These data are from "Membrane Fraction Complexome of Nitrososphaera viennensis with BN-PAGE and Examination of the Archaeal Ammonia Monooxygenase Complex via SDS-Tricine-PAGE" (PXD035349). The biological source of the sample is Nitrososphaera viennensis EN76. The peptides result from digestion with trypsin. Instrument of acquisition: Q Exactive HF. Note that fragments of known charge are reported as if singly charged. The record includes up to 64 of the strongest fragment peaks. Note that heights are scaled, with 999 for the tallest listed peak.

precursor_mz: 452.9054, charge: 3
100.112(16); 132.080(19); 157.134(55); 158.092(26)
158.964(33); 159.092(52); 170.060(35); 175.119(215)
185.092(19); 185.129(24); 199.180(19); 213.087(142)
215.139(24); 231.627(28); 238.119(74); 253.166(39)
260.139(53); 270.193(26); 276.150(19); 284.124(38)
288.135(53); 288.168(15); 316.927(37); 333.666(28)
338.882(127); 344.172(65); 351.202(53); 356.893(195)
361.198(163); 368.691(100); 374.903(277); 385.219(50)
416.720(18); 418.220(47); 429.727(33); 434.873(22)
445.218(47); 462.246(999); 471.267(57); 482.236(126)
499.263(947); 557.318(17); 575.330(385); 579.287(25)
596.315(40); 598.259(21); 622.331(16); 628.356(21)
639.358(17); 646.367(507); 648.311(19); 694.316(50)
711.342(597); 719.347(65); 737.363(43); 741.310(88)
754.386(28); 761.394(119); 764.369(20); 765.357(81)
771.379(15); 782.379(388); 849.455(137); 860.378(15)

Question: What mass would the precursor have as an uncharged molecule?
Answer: The neutral mass is 1355.694 Da, from (m/z − 1.00728) × 3.

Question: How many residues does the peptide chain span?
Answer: Residue count: 11.

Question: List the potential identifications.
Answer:
- IRDNPDAITWR	very high

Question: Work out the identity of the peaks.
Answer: [(157.13, "internal AI-CO"), (158.09, "y1-NH3"), (159.09, "imm(W)"), (175.12, "y1"), (185.09, "internal PD-CO"), (185.13, "internal AI"), (213.09, "internal PD"), (215.14, "internal IT"), (231.63, "y3++"), (253.17, "b2-NH3"), (260.14, "internal TW-CO"), (270.19, "b2"), (284.12, "internal PDA"), (288.14, "internal TW"), (288.17, "y4++"), (344.17, "y2-NH3"), (361.20, "y2"), (385.22, "b3"), (429.73, "y7++"), (445.22, "y3-NH3"), (462.25, "y3"), (471.27, "a4"), (482.24, "b4-NH3"), (499.26, "b4"), (557.32, "y4-H2O"), (575.33, "y4"), (579.29, "b5-NH3"), (596.32, "b5"), (628.36, "y5-H2O"), (646.37, "y5"), (694.32, "b6-NH3"), (711.34, "b6"), (754.39, "a7"), (761.39, "y6"), (764.37, "b7-H2O"), (765.36, "b7-NH3"), (782.38, "b7")]

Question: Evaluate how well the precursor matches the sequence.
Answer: That is an error of -0.2 ppm, since the calculated m/z is 452.9055.

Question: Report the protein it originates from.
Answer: Late embryogenesis abundant protein LEA-2 subgroup domain-containing protein (NVIE_013120, A0A060HQV1), residues 133 to 143.